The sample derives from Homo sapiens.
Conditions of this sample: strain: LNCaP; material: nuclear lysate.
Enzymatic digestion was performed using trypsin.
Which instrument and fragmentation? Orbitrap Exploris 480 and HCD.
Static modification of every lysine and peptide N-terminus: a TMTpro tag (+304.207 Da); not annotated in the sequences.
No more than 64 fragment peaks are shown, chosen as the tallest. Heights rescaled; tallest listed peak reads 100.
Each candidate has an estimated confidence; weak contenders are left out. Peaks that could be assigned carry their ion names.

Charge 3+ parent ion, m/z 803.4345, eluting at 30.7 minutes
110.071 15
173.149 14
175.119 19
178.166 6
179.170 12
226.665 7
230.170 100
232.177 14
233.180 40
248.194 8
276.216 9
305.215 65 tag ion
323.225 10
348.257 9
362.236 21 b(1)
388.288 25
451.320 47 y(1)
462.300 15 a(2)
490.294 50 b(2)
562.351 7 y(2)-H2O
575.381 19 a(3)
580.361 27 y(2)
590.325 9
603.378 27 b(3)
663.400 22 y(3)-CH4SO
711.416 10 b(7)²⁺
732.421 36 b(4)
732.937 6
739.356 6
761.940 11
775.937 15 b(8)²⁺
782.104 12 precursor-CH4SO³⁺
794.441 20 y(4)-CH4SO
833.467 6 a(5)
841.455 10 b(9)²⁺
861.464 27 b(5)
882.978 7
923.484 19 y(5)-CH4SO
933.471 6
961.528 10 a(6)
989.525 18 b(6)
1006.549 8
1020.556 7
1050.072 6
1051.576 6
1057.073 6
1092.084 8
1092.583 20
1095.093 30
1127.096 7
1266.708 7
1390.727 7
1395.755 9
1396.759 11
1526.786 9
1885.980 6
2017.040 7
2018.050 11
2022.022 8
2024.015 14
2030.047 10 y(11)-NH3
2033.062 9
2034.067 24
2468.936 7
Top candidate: GQIEEQKEMM(+15.99)EK - good, 85%; else GQIEEQKEM(+15.99)MEK - speculative, 10%
Too few site-determining ions to place the modification firmly.
Theoretical neutral mass: 2407.2909 Da
Precursor error: -3.8 ppm
Organism: Homo sapiens
Residues the ladder does not order: none